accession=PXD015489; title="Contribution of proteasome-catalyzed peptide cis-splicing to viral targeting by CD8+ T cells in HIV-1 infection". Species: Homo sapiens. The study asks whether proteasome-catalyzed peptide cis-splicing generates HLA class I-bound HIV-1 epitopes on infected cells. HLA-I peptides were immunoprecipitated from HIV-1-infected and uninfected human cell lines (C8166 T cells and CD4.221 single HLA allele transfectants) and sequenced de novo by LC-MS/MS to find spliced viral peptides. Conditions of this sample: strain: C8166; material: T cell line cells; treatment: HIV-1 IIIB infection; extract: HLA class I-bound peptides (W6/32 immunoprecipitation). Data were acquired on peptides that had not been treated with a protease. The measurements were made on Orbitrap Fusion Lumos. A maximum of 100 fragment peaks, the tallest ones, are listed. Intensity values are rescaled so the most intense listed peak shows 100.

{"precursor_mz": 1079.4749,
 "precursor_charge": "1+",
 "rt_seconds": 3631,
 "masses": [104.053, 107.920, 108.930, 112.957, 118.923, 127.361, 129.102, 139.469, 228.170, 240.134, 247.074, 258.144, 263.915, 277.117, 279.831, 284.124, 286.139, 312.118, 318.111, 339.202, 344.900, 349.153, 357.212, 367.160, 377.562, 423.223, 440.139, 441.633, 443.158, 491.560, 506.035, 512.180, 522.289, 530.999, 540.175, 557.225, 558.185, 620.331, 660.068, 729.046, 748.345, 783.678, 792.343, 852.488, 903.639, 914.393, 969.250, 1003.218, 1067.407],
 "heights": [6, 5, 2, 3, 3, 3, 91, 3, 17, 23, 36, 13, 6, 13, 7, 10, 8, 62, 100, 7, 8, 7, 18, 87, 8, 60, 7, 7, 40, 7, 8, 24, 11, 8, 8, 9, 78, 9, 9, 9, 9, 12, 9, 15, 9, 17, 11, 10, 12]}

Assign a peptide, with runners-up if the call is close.
1) [-17.0265]-QEAMDVKEF | firm

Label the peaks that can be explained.
104.053 [imm M]; 277.117 [y2-H2O]; 284.124 [a3]; 312.118 [b3]; 318.111 [internal AMD]; 339.202 [internal VKE-H2O]; 357.212 [internal VKE]; 423.223 [y3]; 443.158 [b4]; 522.289 [y4]; 540.175 [b5-H2O]; 558.185 [b5]; 914.393 [b8]